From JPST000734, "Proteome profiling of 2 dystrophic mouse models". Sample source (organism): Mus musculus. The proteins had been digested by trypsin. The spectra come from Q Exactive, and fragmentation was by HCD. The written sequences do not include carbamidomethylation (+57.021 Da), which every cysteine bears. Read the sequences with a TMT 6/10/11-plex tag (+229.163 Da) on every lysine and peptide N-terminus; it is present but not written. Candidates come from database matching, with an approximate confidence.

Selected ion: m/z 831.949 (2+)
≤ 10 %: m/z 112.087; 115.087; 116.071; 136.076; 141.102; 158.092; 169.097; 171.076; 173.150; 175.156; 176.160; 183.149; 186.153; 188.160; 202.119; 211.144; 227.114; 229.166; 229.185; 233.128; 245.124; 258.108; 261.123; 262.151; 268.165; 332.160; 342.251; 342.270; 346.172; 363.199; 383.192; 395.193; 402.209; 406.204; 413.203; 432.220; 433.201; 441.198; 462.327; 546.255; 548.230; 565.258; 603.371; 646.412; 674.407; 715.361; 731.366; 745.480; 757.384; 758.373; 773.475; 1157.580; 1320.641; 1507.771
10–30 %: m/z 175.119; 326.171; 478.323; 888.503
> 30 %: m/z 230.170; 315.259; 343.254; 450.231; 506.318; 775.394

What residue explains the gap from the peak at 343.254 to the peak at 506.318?
The distance between the peaks is 163.064, which fits the residue mass of tyrosine (Y), 163.063.

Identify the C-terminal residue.
Arginine, i.e. R.

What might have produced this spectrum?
{"IYPAVDPLDSTSR": 0.99}

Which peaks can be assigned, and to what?
112.087 R-17 immonium, 136.076 Y immonium, 141.102 int(PA-28), 158.092 y(1)-17, 169.097 int(PA), 175.119 y(1), 183.149 int(PL-28), 211.144 int(PL), 230.170 tag ion, 233.128 int(YP-28), 245.124 y(2)-17, 261.123 int(YP), 262.151 y(2), 268.165 int(PAV), 315.259 a(1), 326.171 int(DPL), 332.160 int(YPA), 343.254 b(1), 346.172 y(3)-17, 363.199 y(3), 383.192 int(PAVD), 413.203 int(PLDS), 432.220 y(4)-18, 433.201 y(4)-17, 441.198 int(DPLD), 450.231 y(4), 478.323 a(2), 506.318 b(2), 548.230 y(5)-17, 565.258 y(5), 603.371 b(3), 646.412 a(4), 674.407 b(4), 745.480 a(5), 757.384 y(7)-18, 758.373 y(7)-17, 773.475 b(5), 775.394 y(7), 888.503 b(6), 1157.580 y(11), 1320.641 y(12)

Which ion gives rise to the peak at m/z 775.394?
It is y(7) at m/z 775.394: the last 7 residues (PLDSTSR), charge 1+.